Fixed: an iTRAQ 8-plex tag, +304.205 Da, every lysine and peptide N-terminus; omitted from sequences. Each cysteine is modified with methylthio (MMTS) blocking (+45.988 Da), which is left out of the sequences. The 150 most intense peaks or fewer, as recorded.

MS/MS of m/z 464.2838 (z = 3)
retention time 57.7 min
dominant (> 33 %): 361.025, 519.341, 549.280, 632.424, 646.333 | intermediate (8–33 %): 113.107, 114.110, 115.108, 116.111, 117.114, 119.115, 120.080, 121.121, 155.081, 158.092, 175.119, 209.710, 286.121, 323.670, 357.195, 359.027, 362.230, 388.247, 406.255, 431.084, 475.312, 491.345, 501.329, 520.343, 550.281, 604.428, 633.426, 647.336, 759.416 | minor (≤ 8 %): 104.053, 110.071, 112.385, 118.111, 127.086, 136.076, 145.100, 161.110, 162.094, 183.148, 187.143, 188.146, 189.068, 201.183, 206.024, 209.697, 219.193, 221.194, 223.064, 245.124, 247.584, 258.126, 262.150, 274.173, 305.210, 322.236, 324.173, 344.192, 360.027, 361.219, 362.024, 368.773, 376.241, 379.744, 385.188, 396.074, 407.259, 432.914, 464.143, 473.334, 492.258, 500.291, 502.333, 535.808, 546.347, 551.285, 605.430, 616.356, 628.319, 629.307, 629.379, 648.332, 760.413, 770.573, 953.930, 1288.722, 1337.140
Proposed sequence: TLILPGMVSR [0.99]
Modifications: only the fixed ones | Elemental formula: C55[13C]7H111N16[15N]O16S | Matched intensity: 71% | Backbone bonds with an ion: 9 of 9 | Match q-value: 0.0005
Identified fragments: 175.119 y1, 262.150 y2, 361.219 y3, 492.258 y4, 549.280 y5, 646.333 y6, 323.670 y6^2, 759.416 y7, 406.255 b1, 519.341 b2, 632.424 b3, 158.092 y1-17, 245.124 y2-17, 344.192 y3-17, 628.319 y6-18, 629.307 y6-17, 501.329 b2-18, 491.345 a2, 604.428 a3, 127.086 internal PG-28, 155.081 internal PG, 189.068 internal GM, 286.121 internal PGM, 385.188 internal PGMV, 104.053 M immonium, 305.210 tag ion, 113.107 reporter ion, 114.110 reporter ion, 115.108 reporter ion, 116.111 reporter ion, 117.114 reporter ion, 118.111 reporter ion, 119.115 reporter ion, 121.121 reporter ion, 324.173 y6^2+i, 407.259 b1+i, 502.333 b2-18+i, 520.343 b2+i, 550.281 y5+i, 551.285 y5+2i, 605.430 a3+i, 633.426 b3+i, 647.336 y6+i, 760.413 y7+i

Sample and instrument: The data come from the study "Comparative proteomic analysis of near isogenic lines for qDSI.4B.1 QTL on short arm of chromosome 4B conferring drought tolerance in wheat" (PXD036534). Source organism: Triticum aestivum. Flag leaf protein extracted in SDS buffer, chloroform/methanol precipitated, trypsin digested, reduced/alkylated (TCEP/MMTS), iTRAQ 8-plex labelled and pooled; high-pH C18 fractionation into 12 fractions; nanoLC C18 on Q Exactive HF, data-dependent MS/MS. Recorded for this sample: strain: near-isogenic line pair qDSI.4B.1-8; material: flag leaf; time: 7 days after anthesis; fraction: 8. Enzymatic digestion was performed using trypsin. Recorded on Q Exactive HF.